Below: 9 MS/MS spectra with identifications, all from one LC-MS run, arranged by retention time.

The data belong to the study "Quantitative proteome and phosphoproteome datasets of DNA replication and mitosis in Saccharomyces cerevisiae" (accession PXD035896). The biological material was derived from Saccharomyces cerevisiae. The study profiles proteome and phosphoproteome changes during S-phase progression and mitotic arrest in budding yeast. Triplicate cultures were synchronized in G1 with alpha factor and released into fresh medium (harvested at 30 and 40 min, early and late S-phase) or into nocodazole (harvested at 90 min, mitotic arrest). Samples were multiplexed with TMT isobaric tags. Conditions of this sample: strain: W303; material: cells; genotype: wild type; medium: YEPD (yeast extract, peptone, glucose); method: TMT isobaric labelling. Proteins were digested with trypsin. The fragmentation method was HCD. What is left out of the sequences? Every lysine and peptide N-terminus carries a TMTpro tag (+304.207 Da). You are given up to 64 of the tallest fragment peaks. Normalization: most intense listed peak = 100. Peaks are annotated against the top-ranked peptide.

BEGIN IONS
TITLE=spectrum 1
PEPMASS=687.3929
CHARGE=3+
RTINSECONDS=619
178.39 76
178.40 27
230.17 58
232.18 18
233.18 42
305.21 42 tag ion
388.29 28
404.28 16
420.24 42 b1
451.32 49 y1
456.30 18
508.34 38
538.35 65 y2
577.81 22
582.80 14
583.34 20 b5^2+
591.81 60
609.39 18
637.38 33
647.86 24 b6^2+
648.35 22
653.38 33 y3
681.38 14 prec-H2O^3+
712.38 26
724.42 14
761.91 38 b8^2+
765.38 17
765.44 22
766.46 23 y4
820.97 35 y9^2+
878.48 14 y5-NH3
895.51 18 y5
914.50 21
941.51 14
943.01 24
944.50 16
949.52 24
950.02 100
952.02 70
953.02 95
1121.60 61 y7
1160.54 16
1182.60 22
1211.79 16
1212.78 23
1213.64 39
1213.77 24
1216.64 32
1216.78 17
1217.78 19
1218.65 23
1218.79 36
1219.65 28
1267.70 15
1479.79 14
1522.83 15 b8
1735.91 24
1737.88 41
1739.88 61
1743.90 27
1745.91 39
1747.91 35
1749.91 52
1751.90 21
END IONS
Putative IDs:
* DSKPEELDSK | 99%
Modifications: only the fixed ones
Taxon: Saccharomyces cerevisiae
Order taken from the database: S2-K3, P4-E5

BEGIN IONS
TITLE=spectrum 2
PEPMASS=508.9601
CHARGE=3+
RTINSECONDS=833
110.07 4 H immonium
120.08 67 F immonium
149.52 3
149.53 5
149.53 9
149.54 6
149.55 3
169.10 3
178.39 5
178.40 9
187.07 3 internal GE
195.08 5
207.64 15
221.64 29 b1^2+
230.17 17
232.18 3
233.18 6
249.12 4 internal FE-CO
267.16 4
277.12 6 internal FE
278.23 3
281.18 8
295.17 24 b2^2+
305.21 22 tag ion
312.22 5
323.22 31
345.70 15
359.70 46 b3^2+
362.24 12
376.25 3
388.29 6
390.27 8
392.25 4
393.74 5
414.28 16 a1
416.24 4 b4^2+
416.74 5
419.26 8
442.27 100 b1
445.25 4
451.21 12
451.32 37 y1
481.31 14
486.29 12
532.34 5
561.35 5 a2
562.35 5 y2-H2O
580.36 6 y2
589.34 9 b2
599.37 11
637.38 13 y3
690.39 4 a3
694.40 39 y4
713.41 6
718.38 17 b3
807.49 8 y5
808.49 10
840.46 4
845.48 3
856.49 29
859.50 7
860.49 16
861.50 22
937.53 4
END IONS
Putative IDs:
* HFELGGEK | 99%
Modifications: only the fixed ones
Taxon: Saccharomyces cerevisiae
Order taken from the database: none

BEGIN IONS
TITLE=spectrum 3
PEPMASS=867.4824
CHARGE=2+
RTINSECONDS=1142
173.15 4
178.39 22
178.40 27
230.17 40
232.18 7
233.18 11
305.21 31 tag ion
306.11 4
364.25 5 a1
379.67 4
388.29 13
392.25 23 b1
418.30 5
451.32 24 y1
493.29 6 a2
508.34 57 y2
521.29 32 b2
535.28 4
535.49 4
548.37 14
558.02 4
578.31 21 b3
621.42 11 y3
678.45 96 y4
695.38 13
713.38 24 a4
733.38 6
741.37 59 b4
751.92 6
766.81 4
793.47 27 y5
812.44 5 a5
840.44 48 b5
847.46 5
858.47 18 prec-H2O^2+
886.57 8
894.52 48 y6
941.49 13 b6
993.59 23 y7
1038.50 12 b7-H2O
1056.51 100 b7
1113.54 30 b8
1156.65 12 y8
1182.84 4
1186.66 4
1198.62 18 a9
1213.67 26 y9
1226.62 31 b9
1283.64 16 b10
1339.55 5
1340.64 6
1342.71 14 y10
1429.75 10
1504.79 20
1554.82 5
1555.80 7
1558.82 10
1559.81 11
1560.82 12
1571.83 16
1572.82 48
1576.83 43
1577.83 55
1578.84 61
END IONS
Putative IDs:
* SEGYVTDGLGK | 99%
Modifications: only the fixed ones
Taxon: Saccharomyces cerevisiae
Order taken from the database: none

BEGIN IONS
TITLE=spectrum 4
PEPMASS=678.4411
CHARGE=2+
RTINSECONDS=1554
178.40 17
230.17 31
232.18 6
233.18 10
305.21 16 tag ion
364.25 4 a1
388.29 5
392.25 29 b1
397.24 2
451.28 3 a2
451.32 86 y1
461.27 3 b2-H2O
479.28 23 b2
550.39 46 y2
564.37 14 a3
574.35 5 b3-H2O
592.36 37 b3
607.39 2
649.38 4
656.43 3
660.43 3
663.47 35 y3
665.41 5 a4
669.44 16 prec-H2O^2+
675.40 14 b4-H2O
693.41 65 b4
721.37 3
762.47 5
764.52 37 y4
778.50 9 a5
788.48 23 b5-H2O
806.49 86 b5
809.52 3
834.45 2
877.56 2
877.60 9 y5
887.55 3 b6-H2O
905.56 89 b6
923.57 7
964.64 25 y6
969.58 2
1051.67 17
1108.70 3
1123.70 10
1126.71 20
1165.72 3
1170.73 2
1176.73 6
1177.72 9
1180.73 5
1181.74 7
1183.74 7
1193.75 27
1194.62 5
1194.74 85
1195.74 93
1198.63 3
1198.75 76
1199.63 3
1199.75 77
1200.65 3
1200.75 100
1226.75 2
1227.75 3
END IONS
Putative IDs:
* SSLTLVK | 99%
Modifications: only the fixed ones
Taxon: Saccharomyces cerevisiae
Order taken from the database: none

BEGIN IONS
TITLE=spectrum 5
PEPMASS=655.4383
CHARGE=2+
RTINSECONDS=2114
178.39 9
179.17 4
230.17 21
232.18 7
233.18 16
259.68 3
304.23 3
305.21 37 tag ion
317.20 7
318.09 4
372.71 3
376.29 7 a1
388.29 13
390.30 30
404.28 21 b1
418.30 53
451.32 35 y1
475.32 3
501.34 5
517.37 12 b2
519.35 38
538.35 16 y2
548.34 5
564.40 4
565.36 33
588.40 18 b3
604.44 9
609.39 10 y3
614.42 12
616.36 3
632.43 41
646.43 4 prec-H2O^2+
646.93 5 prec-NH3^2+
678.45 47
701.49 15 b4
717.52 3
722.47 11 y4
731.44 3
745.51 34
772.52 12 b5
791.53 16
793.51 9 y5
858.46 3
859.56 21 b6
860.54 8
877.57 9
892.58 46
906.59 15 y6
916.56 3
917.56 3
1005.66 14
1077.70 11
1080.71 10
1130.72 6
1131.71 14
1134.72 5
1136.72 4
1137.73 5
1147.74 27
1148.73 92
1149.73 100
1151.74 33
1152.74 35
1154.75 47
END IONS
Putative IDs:
* VLALASK | 98%
Modifications: only the fixed ones
Taxon: Saccharomyces cerevisiae
Order taken from the database: none

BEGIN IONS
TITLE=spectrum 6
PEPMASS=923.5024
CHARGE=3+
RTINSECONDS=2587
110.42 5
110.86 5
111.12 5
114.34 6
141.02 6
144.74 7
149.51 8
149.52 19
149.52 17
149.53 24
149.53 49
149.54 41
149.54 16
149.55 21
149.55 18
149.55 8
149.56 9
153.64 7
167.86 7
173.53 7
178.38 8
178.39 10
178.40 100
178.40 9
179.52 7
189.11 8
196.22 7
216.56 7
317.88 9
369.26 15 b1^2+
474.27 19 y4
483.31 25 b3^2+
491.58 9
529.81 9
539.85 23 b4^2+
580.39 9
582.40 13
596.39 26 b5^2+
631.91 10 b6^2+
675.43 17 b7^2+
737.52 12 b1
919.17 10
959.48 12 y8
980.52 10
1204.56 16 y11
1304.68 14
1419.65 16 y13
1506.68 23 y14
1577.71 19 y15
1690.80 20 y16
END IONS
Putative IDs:
* KPMIIASSQGGMNIEEVAER | 90%
Modifications: only the fixed ones
Taxon: Saccharomyces cerevisiae
Order taken from the database: P2-M3, S8-Q9, G10-M12, N13-E16, V17-R20

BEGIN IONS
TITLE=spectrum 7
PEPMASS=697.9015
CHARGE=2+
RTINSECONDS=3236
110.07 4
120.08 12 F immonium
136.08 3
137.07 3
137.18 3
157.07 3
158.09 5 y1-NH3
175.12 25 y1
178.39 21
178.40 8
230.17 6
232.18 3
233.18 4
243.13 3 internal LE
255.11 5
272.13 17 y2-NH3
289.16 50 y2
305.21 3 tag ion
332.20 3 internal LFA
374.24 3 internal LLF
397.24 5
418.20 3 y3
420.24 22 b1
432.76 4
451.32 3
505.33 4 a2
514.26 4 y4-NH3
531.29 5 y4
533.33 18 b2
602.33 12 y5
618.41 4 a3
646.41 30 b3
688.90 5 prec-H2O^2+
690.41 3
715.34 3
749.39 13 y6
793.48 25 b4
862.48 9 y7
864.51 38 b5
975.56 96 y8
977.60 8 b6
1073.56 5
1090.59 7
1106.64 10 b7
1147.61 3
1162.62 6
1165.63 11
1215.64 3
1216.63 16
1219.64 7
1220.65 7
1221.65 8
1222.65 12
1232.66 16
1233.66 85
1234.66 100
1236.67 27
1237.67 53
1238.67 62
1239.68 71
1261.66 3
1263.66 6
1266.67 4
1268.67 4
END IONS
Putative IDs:
* DLLFALENR | 99%
Modifications: only the fixed ones
Taxon: Saccharomyces cerevisiae
Order taken from the database: none

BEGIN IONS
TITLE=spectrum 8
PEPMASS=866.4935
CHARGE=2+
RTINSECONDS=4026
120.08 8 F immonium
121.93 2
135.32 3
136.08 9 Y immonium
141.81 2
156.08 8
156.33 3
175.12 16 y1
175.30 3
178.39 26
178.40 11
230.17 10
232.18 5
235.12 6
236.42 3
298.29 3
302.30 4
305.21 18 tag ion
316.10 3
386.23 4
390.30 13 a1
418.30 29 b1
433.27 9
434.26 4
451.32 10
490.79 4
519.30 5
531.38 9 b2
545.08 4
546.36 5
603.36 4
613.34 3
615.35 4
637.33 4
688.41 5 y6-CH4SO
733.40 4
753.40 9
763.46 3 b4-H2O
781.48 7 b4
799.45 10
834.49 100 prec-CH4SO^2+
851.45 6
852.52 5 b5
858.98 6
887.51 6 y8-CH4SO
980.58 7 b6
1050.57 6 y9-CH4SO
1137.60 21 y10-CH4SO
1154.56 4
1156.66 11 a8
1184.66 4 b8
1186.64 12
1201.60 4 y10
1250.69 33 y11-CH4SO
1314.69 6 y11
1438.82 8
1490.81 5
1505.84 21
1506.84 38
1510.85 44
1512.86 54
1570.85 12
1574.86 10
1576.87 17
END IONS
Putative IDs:
* IISYAQGFM(ox)LIR | 99%
Modifications: oxidation on M9
Order taken from the database: S3-Y4, G7-F8, M9-I11

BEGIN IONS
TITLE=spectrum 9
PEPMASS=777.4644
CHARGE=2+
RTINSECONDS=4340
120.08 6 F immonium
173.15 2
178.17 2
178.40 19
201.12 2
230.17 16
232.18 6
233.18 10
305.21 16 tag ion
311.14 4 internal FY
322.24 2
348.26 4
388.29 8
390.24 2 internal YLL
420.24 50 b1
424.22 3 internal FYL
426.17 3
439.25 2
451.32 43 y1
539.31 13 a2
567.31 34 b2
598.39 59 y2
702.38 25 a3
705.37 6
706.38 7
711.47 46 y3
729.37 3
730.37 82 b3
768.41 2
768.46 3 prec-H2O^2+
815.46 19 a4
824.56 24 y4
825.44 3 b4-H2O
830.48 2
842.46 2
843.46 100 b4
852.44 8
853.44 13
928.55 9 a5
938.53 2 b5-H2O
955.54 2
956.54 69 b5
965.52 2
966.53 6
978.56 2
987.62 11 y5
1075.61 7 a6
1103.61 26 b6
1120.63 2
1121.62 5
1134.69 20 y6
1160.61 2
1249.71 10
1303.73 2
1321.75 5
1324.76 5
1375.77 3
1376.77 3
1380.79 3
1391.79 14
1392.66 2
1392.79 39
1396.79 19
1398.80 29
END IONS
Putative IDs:
* DFYLLFK | 99%
Modifications: only the fixed ones
Taxon: Saccharomyces cerevisiae
Order taken from the database: none